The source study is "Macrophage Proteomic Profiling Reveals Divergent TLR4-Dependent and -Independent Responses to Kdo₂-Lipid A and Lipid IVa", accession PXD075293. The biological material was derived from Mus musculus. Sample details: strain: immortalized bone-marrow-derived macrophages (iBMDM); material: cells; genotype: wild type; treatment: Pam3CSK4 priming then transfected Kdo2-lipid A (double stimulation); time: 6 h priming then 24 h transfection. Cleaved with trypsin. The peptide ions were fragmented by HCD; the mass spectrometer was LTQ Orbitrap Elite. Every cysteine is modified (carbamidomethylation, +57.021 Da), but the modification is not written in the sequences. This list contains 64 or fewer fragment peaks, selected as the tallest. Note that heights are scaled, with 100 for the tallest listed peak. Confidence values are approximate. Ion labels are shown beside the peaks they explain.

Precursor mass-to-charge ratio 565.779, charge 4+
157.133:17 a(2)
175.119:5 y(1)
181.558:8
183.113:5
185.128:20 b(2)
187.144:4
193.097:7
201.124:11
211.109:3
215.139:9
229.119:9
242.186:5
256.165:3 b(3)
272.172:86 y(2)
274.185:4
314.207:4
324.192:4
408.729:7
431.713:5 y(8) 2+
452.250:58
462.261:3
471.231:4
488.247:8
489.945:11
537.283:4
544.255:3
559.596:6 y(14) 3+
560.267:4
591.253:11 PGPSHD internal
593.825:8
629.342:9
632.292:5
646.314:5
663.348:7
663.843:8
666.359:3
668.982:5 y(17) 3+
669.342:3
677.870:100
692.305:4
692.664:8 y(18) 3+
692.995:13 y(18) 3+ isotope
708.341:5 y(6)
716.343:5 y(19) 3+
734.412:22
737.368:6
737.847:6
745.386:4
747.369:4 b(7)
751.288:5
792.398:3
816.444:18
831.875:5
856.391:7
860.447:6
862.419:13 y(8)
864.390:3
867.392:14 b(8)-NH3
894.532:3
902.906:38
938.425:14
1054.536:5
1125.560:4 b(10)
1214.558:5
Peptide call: LAAAEQYHQILCPGPSHDPR (prob. 99%)
Molecular formula: C98H150N30O30S
Backbone bonds with an ion: 10 of 19
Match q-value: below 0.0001
Protein match: Protein-lysine N-trimethyltransferase SMYD5 (Smyd5, Q3TYX3)
Residues: 125-144
Organism: Mus musculus
Observed mass: 2259.087 Da